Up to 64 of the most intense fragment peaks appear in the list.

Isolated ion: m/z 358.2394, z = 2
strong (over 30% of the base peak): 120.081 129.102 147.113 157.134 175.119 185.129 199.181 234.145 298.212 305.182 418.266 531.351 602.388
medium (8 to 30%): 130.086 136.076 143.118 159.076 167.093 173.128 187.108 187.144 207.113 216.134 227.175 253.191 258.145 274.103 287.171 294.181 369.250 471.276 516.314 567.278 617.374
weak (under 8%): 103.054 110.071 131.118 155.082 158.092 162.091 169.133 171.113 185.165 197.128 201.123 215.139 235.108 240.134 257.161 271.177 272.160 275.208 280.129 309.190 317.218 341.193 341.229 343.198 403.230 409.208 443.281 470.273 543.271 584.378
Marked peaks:
147.113 y1 +K
234.145 y2 +S
305.182 y3 +A
418.266 y4 +I
531.351 y5 +L
602.388 y6 +A
185.129 b2 +IA
298.212 b3 +L
129.102 y1-H2O
130.086 y1-NH3
216.134 y2-H2O
287.171 y3-H2O
201.123 y4-NH3 2+
584.378 y6-H2O
157.134 a2
159.076 int(AS)
199.181 int(LI-CO)
227.175 int(LI)
272.160 int(IAS)
369.250 int(ALIA)
Candidate peptides: {"IALIASK": "99%"}
Theoretical neutral mass: 714.4640 Da | Mass error: +0.4 ppm | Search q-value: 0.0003 | Organism: Sulfurospirillum multivorans | Observed mass: 714.464 Da

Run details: Species in the dataset: Sulfurospirillum multivorans and Sulfurospirillum cavolei NBRC 109482. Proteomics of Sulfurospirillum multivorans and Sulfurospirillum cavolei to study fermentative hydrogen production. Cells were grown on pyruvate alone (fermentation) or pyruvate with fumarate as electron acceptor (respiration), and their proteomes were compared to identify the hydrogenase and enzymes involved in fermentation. Experimental condition: material: cells; extract: crude extract, short SDS gel cleanup. The digest was prepared with trypsin. The instrument was Orbitrap Fusion, and the fragmentation method was HCD.